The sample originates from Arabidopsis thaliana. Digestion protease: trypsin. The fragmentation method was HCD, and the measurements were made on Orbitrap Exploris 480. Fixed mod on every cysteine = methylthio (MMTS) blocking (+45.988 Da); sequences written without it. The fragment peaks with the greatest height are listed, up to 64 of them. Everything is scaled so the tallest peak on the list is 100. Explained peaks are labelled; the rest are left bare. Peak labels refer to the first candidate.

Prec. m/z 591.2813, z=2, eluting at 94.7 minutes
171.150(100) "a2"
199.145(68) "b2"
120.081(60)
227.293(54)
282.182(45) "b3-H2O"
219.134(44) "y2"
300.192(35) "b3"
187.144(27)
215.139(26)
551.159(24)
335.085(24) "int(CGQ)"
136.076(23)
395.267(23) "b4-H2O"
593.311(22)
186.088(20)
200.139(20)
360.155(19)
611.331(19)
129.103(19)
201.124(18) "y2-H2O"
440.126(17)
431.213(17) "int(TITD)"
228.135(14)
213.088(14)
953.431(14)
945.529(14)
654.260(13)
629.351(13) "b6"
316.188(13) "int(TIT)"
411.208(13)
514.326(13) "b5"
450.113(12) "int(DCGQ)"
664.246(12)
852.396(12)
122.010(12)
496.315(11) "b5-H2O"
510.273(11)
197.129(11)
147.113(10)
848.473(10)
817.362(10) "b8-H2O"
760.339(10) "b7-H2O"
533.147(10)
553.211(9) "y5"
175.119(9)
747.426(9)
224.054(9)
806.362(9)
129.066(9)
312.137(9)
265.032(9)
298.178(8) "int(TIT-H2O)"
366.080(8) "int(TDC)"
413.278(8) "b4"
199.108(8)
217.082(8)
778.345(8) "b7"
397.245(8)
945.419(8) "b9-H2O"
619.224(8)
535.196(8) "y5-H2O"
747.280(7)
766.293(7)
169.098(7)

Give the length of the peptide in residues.
It has 11 residues.

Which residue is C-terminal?
Serine, symbol S.

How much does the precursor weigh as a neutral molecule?
By the relation M = (m/z − 1.00728) × 2, M is 1180.548 Da.

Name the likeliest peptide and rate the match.
VVTITDCGQLS
Chance of being right: 0.99

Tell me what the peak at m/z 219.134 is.
At m/z 219.134 the ion is y2, which denotes the last 2 residues (LS), charge 1+.

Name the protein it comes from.
Peptidyl-prolyl cis-trans isomerase CYP18-4 (CYP18-4, Q42406), residues 162 to 172.

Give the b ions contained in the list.
b2, b3, b4, b5, b6 and b7.

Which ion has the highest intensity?
The identity of the m/z 171.150 peak is a2: the first 2 residues (VV), charge 1+, minus CO.